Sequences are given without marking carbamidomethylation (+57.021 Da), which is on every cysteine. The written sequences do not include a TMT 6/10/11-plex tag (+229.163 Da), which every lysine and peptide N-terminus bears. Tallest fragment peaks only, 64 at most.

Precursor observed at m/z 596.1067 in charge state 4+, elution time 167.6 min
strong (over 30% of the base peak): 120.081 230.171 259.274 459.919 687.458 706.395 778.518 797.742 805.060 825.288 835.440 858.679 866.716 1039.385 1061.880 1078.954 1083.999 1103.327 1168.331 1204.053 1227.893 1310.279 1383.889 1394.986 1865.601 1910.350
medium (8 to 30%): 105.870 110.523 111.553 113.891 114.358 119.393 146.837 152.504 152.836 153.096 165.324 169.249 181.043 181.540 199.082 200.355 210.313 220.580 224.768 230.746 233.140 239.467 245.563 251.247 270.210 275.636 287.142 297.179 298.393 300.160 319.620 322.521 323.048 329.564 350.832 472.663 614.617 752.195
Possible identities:
1. SIFEEFNIQKPTIK 0.60
2. something else 0.40
Fragment matches: 835.440 (b5), 120.081 (immonium F), 230.171 (intact tag), 687.458 (y4), 706.395 (b4)

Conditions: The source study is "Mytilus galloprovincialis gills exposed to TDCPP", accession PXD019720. Sample source (organism): Mytilus galloprovincialis. The enzyme used for digestion was trypsin. Acquisition was done on LTQ Orbitrap Elite.